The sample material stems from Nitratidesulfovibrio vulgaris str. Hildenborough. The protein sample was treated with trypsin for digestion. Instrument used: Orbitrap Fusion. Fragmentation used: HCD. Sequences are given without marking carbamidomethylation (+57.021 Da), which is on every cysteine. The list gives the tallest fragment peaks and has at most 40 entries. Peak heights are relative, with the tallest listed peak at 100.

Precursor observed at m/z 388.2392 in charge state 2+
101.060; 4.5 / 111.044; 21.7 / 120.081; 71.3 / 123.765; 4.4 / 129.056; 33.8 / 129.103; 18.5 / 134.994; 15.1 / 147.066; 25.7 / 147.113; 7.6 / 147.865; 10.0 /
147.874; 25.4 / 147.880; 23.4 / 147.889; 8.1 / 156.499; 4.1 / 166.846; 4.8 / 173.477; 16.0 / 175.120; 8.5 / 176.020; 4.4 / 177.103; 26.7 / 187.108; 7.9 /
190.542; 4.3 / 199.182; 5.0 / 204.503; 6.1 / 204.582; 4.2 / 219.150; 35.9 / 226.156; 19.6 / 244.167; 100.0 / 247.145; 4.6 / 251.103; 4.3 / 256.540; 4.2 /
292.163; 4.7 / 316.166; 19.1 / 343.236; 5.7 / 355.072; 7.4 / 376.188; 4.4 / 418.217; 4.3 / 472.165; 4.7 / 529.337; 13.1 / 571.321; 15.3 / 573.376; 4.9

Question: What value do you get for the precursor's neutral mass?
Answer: 774.464 Da [(m/z − 1.00728) × 2].

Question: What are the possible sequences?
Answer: VFSVVPK, highly likely

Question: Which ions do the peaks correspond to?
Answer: 120.081 immonium F | 129.103 y(1)-H2O | 147.113 y(1) | 187.108 SV internal | 219.150 a(2) | 226.156 y(2)-H2O | 244.167 y(2) | 247.145 b(2) | 316.166 b(3)-H2O | 343.236 y(3) | 529.337 y(5)